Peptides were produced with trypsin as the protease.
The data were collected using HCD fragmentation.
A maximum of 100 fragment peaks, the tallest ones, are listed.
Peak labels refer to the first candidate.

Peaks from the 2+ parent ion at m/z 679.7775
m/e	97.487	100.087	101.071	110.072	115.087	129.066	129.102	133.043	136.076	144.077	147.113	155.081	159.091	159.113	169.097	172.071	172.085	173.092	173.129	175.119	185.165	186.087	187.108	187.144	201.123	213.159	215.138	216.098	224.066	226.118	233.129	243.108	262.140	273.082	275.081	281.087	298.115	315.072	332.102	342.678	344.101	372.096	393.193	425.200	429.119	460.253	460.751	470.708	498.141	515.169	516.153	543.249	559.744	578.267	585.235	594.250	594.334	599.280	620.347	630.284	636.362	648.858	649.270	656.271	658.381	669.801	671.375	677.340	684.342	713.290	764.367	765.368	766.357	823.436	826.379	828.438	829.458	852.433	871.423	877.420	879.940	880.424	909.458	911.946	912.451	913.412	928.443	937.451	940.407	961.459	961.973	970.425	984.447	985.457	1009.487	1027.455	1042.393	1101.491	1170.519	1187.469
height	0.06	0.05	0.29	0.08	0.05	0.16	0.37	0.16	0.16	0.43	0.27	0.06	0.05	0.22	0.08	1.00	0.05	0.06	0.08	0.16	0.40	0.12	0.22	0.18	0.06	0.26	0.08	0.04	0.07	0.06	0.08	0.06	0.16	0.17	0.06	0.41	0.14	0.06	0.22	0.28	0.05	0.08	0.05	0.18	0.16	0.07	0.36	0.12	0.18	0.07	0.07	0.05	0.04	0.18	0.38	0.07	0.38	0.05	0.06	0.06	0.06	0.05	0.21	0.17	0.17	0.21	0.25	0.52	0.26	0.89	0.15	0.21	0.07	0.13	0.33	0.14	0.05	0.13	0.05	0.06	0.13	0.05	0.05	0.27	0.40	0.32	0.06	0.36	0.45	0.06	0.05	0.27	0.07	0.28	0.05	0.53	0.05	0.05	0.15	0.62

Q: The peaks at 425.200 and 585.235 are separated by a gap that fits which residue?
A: The difference is 160.035, which corresponds to cysteine (C) with carbamidomethylation, residue mass 160.031.

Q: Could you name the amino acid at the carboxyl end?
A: That is lysine (K).

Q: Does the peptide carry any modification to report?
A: Yes, the peptide bears carbamylation on the N-terminus, carbamidomethylation on C2 and carbamidomethylation on C9.

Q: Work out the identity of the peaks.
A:
y1 +K 147.113
y2 +D 262.140
y3 +Y 425.200
y4 +C[Carbamidomethyl] 585.235
y5 +A 656.271
y6 +G 713.290
y7 +L 826.379
y8 +S 913.412
y9 +G 970.425
y10 +G 1027.455
y11 +C[Carbamidomethyl] 1187.469
y11++ 594.250
b1 +[Carbamyl]-Q 172.071
b2 +C[Carbamidomethyl] 332.102
y1-H2O 129.102
b2-NH3 315.072
b3-NH3 372.096
b4-NH3 429.119
b5-H2O 515.169
b5-NH3 516.153
a1 144.077
internal-C[Carbamidomethyl]GG 275.081
imm Q 101.071
imm C(cam) 133.043
imm Y 136.076

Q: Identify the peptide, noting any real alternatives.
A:
#1 [Carbamyl]-QC[Carbamidomethyl]GGSLGAC[Carbamidomethyl]YDK (0.99)

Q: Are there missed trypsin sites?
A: None were missed.